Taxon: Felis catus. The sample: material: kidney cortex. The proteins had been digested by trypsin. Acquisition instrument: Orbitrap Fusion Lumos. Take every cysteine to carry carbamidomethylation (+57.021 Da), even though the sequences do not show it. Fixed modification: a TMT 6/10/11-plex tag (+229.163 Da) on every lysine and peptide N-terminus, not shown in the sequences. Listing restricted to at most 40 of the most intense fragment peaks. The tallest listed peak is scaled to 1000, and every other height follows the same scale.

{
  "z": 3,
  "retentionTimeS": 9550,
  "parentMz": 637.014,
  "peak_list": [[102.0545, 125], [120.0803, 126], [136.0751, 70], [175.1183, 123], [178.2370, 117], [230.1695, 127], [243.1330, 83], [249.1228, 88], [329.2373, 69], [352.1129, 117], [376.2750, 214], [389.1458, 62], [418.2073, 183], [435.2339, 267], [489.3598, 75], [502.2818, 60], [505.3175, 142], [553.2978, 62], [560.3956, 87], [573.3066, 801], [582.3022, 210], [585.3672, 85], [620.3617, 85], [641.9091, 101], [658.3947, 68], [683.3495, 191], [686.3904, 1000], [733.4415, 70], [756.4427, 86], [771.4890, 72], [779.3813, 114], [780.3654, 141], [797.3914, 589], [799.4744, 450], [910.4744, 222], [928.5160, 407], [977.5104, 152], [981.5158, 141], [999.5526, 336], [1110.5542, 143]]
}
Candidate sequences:
#1 VEDIIEAINTFPYR (99%)
Mods: only the fixed ones; Chemical formula: C85[13C]4H138N19[15N]O26; Calculated mass: 1908.0196 Da; Cleavages seen: 11 of 13; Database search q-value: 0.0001; From protein: Collagen type XII alpha 1 chain (COL12A1, A0ABI7XGY5); Taxon: Felis catus; Order not fixed by the main ion series: E2-D3, P12-Y13
Assigned peaks:
imm. E 102.0545
imm. F 120.0803
imm. Y 136.0751
y1 175.1183
tag ion 230.1695
internal IE 243.1330
internal TF 249.1228
b1 329.2373
y3-17 418.2073
y3 435.2339
b3 573.3066
y4 582.3022
a4 658.3947
y5 683.3495
b4 686.3904
y6-18 779.3813
y6-17 780.3654
y6 797.3914
b5 799.4744
y7 910.4744
b6 928.5160
y8 981.5158
b7 999.5526
y9 1110.5542